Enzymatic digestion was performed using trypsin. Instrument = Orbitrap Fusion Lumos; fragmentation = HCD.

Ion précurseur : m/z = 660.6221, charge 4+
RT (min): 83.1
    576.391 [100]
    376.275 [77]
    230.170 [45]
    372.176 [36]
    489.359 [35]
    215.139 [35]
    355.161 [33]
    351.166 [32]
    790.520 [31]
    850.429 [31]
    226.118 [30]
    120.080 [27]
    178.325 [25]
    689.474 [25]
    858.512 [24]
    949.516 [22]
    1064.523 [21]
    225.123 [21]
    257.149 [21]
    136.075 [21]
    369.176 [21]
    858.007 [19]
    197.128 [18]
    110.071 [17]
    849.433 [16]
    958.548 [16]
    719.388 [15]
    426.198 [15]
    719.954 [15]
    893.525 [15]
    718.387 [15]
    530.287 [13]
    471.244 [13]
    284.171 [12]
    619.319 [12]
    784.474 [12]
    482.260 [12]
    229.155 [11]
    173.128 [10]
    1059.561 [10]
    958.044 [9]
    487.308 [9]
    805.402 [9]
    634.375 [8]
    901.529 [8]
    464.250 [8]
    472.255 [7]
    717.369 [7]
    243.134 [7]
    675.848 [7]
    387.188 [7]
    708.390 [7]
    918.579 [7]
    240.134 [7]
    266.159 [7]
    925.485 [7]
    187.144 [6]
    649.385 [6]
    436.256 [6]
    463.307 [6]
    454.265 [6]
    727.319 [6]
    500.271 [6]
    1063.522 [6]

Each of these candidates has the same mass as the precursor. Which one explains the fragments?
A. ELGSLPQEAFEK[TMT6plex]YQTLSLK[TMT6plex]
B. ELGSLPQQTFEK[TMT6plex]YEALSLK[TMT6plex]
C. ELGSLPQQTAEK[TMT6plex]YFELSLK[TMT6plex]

Select A (ELGSLPQEAFEK[TMT6plex]YQTLSLK[TMT6plex]).

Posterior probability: 0.99
Interpreted peaks:
y1 376.28
y2 489.36
y3 576.39
y4 689.47
y5 790.52
y6 918.58
y8^2 719.95
y9^2 784.47
y10^2 858.01
y11^2 893.53
y12^2 958.04
b2 243.13
b4 387.19
b5 500.27
b14^2 925.49
b2-H2O 225.12
b4-H2O 369.18
b5-H2O 482.26
a2 215.14
int(PQ) 226.12
int(PQE) 355.16
int(PQEA) 426.20
int(EK[TMT6plex]) 487.31
int(FEK[TMT6plex]) 634.38
int(K[TMT6plex]YQ) 649.39
immonium F 120.08
immonium Y 136.08
intact tag 230.17
y10^2+i 858.51
y12^2+i 958.55